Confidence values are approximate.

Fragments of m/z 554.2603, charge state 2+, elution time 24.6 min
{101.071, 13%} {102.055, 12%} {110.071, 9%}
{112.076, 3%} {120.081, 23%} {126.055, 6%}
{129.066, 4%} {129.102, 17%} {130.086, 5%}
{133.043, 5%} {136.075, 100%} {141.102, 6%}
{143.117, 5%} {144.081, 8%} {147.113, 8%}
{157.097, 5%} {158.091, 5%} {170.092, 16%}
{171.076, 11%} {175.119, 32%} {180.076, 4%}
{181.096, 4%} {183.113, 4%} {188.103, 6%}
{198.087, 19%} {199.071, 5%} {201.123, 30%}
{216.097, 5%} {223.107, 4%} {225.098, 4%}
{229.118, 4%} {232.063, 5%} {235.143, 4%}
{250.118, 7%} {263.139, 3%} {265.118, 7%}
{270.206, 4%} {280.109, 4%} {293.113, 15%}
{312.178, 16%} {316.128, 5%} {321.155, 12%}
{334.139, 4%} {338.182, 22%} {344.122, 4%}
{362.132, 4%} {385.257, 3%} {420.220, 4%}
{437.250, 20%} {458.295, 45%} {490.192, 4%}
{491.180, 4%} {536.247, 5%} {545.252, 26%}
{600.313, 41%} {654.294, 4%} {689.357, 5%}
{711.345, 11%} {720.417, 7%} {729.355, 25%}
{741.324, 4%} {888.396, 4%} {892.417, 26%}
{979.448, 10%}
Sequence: QSYEYVYR - near certain
Modified residues: none | Monoisotopic mass: 1106.5033 Da | Precursor mass error: +2.5 ppm | Cleavages seen: 7 of 7 | Species: Homo sapiens | Precursor neutral mass: 1106.506 Da
Assigned peaks: 175.119: y1, 338.182: y2, 437.250: y3, 600.313: y4, 729.355: y5, 892.417: y6, 979.448: y7, 216.097: b2, 158.091: y1-NH3, 321.155: y2-NH3, 420.220: y3-NH3, 711.345: y5-H2O, 198.087: b2-H2O, 199.071: b2-NH3, 362.132: b3-NH3, 490.192: b4-H2O, 491.180: b4-NH3, 101.071: a1, 188.103: a2, 545.252: parent-H2O++, 235.143: int YV-CO, 263.139: int YV, 265.118: int YE-CO, 293.113: int YE, 102.055: Imm-E, 136.075: Imm-Y

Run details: Sampled organism(s): Homo sapiens. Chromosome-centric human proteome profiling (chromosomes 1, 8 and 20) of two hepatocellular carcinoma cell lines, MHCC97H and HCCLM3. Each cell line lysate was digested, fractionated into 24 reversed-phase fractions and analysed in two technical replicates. Experimental condition: run type: fraction series; strain: MHCC97H; material: cells; health: hepatocellular carcinoma; method: Q Exactive, data-dependent LC-MS/MS. Fragmented by HCD.